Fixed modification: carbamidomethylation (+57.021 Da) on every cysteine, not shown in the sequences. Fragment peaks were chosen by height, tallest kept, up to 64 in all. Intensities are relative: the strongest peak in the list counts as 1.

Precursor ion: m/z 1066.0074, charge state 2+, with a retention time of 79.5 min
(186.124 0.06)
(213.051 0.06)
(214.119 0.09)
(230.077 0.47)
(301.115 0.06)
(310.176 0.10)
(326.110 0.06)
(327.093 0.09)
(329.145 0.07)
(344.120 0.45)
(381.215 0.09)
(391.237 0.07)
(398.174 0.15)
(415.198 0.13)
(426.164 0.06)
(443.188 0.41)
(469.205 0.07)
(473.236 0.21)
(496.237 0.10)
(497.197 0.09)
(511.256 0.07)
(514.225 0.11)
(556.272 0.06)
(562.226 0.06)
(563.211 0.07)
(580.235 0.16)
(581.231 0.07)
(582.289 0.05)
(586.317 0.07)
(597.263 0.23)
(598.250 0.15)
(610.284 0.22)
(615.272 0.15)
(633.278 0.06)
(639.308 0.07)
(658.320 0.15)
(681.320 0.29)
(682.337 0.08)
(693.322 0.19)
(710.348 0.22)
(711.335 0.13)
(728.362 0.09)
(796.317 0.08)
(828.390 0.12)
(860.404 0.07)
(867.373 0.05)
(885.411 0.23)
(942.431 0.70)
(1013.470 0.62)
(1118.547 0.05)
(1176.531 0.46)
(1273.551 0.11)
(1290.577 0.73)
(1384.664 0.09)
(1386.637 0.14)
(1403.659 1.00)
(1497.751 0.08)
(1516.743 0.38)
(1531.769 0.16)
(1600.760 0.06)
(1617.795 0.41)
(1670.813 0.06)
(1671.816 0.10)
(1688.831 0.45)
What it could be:
1. NDNVATILNYAGGFANDAYK, probability 99%
Modified residues: none | Monoisotopic mass: 2130.0018 Da | Backbone bonds with an ion: 17 of 19 | From protein: Putative polysaccharide biosynthesis protein (PBR_2420, D8DUM1) | Residues: 279-298 | Protein's organism: Segatella baroniae | Order taken from the database: N1-D2, Y19-K20
Matched peaks: 310.176 y2 | 381.215 y3 | 496.237 y4 | 610.284 y5 | 681.320 y6 | 828.390 y7 | 885.411 y8 | 942.431 y9 | 1013.470 y10 | 1176.531 y11 | 1290.577 y12 | 1403.659 y13 | 1516.743 y14 | 1617.795 y15 | 1688.831 y16 | 230.077 b2 | 344.120 b3 | 443.188 b4 | 514.225 b5 | 615.272 b6 | 728.362 b7 | 1118.547 b10 | 1273.551 y12-17 | 1386.637 y13-17 | 693.322 y13-18^2+ | 1600.760 y15-17 | 1670.813 y16-18 | 1671.816 y16-17 | 213.051 b2-17 | 326.110 b3-18 | 327.093 b3-17 | 426.164 b4-17 | 497.197 b5-17 | 597.263 b6-18 | 598.250 b6-17 | 710.348 b7-18 | 711.335 b7-17 | 186.124 int NV-28 | 214.119 int NV | 301.115 int AND | 329.145 int DNV

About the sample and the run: The sample was taken from Segatella baroniae B14. Sample details: strain: B14; material: cells; medium: M2-B. Digestion protease: trypsin. Acquired on Q Exactive HF with HCD.